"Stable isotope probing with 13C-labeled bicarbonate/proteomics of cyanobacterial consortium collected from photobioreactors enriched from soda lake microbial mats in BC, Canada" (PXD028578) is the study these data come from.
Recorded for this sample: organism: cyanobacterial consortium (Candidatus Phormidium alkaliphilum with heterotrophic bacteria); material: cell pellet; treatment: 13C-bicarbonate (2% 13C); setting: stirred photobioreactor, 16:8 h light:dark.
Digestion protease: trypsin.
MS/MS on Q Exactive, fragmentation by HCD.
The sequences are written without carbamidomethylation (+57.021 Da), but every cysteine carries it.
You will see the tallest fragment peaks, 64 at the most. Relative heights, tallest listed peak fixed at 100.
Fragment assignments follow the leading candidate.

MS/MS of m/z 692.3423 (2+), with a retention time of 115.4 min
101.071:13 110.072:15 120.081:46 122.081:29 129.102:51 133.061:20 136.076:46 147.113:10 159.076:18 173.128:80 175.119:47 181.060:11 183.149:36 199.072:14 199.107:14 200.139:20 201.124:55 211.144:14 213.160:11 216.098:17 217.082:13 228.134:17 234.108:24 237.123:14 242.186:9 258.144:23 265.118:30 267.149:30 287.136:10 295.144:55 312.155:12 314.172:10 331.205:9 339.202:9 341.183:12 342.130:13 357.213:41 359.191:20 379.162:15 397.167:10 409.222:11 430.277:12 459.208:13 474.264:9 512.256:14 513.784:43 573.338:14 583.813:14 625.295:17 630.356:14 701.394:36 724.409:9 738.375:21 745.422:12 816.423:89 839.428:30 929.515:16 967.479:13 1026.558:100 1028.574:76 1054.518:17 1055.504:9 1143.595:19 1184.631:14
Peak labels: y1 +R at 175.119 | y3 +AY at 409.222 | y5 +SE at 625.295 | y6 +L at 738.375 | y7 +T at 839.428 | y8 +Q at 967.479 | y9 +S at 1054.518 | b2 +ES at 217.082 | b2-18 at 199.072 | b3-18 at 312.155 | Q immonium at 101.071 | Y immonium at 136.076
Matches: {"ESLSQTLSEAYR": "secure, 99%"}
Mods: none
Molecular formula: C58H94N16O23
Calculated mass: 1382.6678 Da
Intensity explained: 16%
Residues the ladder does not order: E1-S2, S8-E9, A10-Y11